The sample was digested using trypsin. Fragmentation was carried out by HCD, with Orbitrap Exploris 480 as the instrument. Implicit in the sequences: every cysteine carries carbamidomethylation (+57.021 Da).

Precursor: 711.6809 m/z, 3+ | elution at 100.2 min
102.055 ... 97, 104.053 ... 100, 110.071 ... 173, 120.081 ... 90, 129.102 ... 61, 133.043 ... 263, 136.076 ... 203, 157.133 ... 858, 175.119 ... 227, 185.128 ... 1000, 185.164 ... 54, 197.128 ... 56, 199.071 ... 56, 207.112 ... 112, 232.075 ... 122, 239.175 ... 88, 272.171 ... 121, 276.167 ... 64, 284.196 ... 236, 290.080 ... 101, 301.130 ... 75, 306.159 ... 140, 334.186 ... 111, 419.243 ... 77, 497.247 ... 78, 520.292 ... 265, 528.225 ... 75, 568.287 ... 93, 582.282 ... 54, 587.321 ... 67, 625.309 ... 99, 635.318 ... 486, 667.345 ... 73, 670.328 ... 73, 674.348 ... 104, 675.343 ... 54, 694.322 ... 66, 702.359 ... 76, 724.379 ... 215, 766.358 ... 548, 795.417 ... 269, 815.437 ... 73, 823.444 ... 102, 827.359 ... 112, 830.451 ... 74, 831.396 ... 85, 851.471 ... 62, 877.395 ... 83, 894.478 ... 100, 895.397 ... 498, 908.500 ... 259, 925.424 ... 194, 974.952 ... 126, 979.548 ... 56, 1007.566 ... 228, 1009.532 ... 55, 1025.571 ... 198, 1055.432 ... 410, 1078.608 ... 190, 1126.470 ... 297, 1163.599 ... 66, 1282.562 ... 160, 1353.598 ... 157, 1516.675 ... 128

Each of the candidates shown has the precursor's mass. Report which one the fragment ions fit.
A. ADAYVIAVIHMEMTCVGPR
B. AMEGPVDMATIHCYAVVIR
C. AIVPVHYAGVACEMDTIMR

Option C: AIVPVHYAGVACEMDTIMR. Match counts for b and y ions: 2 for A, 1 for B and 22 for C.

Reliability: 0.99
Annotation: 175.12 = y1, 306.16 = y2, 419.24 = y3, 520.29 = y4, 635.32 = y5, 766.36 = y6, 895.40 = y7, 1055.43 = y8, 528.23 = y8²⁺, 1126.47 = y9, 1282.56 = y11, 1353.60 = y12, 1516.68 = y13, 827.36 = y14²⁺, 925.42 = y16²⁺, 974.95 = y17²⁺, 185.13 = b2, 284.20 = b3, 851.47 = b8, 908.50 = b9, 1007.57 = b10, 1078.61 = b11, 877.40 = y7-H2O, 675.34 = b13-H2O²⁺, 157.13 = a2, 197.13 = int VP, 232.08 = int AC, 290.08 = int CE, 301.13 = int HY, 334.19 = int PVH, 497.25 = int PVHY, 568.29 = int PVHYA, 625.31 = int PVHYAG, 102.06 = E immonium, 104.05 = M immonium, 110.07 = H immonium, 133.04 = C(cam) immonium, 136.08 = Y immonium